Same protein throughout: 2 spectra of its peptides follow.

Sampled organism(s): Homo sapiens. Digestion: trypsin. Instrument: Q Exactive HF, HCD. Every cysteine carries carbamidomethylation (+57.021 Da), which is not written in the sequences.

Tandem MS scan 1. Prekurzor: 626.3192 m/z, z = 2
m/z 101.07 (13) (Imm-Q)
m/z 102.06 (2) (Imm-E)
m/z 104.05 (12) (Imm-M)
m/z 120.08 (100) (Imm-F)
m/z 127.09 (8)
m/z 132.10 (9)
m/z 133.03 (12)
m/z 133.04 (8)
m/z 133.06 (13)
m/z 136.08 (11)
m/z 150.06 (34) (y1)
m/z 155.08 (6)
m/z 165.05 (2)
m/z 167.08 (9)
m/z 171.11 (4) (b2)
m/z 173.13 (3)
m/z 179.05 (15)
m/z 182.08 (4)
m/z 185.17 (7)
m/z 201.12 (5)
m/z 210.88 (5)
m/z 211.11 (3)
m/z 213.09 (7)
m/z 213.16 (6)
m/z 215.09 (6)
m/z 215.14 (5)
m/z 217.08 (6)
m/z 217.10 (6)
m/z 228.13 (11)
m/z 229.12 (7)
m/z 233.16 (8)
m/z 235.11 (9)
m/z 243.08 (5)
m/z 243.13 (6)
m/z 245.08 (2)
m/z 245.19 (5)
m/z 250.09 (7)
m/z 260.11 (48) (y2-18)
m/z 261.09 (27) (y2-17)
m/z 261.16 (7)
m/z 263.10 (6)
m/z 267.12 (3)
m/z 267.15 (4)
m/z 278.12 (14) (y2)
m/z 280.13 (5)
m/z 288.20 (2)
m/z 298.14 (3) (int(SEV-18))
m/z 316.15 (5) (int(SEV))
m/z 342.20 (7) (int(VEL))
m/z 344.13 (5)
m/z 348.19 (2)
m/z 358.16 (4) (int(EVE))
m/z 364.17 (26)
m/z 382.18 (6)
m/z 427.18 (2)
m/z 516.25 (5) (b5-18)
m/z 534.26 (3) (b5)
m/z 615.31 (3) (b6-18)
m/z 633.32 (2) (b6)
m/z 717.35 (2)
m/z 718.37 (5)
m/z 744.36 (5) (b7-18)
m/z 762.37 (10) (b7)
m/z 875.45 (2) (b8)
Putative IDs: {"LGFSEVELVQM": "99%"}

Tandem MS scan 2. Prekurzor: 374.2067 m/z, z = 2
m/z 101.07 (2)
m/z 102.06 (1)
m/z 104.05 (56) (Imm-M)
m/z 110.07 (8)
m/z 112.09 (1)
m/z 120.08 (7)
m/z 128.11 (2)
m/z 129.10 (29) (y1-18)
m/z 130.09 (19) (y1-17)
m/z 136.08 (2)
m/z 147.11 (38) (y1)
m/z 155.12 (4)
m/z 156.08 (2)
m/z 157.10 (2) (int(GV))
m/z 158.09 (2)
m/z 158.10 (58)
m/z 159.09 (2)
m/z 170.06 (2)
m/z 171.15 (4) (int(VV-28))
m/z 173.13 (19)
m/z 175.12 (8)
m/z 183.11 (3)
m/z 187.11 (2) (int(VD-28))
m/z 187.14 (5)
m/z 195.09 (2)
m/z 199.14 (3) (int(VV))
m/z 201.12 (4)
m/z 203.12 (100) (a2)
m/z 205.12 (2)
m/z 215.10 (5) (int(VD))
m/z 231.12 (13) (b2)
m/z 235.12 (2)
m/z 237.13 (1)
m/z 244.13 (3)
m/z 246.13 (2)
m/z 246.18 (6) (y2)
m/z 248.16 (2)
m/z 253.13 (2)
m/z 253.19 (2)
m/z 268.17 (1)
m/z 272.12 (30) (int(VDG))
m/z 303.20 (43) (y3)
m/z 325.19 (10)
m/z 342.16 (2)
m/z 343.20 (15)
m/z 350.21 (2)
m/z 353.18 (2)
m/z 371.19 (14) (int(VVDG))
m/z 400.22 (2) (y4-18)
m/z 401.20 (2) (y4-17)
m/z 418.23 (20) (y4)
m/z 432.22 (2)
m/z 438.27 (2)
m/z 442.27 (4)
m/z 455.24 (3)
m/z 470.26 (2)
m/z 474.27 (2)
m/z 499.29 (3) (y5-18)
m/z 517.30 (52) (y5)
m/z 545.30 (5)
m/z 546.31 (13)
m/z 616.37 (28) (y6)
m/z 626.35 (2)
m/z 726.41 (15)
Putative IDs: {"MVVDGVK": "99%"}

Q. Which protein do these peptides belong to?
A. Creatine kinase B-type (CKB, P12277).

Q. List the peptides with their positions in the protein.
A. LGFSEVELVQM (342-352), MVVDGVK (352-358).

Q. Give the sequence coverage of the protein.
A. 17 of the 381 residues, or 4%.